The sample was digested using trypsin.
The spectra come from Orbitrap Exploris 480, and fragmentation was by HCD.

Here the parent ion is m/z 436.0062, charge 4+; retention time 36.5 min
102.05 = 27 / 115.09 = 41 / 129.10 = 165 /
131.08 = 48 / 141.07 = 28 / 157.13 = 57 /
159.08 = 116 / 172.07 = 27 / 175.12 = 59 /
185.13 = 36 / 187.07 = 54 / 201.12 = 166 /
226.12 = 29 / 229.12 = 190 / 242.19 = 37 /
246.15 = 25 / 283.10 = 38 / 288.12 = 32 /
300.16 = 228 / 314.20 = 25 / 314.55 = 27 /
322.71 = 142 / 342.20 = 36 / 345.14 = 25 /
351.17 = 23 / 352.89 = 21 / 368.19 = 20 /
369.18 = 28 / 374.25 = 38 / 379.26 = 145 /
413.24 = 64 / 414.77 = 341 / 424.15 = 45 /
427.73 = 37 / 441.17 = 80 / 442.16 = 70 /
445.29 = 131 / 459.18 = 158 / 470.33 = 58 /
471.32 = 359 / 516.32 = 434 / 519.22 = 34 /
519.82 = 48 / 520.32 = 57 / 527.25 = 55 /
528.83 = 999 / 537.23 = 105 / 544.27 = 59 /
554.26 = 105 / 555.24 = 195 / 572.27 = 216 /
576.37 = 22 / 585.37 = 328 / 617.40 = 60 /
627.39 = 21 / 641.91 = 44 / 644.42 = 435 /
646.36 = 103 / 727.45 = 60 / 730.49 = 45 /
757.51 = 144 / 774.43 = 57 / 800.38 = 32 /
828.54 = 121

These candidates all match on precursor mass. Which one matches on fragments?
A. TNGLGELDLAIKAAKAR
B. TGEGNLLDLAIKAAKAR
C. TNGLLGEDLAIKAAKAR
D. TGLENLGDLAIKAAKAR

Selected: B, TGEGNLLDLAIKAAKAR. Matches (b and y ions) = 18 for A, 24 for B, 16 for C and 17 for D.

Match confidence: 0.99
Fragment assignments:
175.12,y1
246.15,y2
374.25,y3
445.29,y4
516.32,y5
644.42,y6
322.71,y6++
757.51,y7
379.26,y7++
828.54,y8
414.77,y8++
471.32,y9++
314.55,y9+++
528.83,y10++
352.89,y10+++
585.37,y11++
641.91,y12++
727.45,y14++
159.08,b2
288.12,b3
345.14,b4
459.18,b5
572.27,b6
800.38,b8
627.39,y6-NH3
314.20,y6-NH3++
519.82,y10-H2O++
520.32,y10-NH3++
576.37,y11-H2O++
141.07,b2-H2O
441.17,b5-H2O
442.16,b5-NH3
554.26,b6-H2O
555.24,b6-NH3
131.08,a2
544.27,a6
157.13,internal LA-CO
172.07,internal GN
185.13,internal LA
187.07,internal GE
201.12,internal LD-CO
229.12,internal LD
242.19,internal IK
300.16,internal DLA
342.20,internal LLD
413.24,internal LDLA
102.05,E immonium